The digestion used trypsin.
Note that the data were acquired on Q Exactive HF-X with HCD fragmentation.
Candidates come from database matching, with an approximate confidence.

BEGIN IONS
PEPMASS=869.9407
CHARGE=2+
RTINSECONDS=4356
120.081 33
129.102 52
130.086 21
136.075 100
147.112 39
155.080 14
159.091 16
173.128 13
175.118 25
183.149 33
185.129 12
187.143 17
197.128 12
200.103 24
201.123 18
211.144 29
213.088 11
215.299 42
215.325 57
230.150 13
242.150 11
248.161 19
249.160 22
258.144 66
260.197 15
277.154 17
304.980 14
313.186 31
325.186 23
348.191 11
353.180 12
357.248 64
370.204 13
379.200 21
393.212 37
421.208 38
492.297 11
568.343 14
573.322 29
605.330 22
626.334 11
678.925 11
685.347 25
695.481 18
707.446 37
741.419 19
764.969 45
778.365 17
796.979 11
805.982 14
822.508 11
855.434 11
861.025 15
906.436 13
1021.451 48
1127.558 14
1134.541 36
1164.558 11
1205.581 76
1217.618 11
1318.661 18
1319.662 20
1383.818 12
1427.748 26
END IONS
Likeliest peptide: SGLYIAIDQNGDIMTK
Confidence: 99%
Modifications: none | Monoisotopic mass: 1737.8607 Da | Error: +3.5 ppm | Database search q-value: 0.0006 | Order not fixed by the main ion series: S1-L3, N10-I13
Assigned peaks:
* 136.08 = Imm-Y
* 1205.58 = y11
* 258.14 = b3
* 129.10 = y1-H2O
* 1021.45 = y9
* 147.11 = y1
* 421.21 = b4
* 393.21 = a4
* 1134.54 = y10
* 605.33 = b6
* 130.09 = y1-NH3
* 379.20 = y3
* 1319.66 = y12 M+1
* 248.16 = y2
* 1318.66 = y12
* 778.37 = y7
* 230.15 = a3
* 906.44 = y8
* 348.19 = int. YIA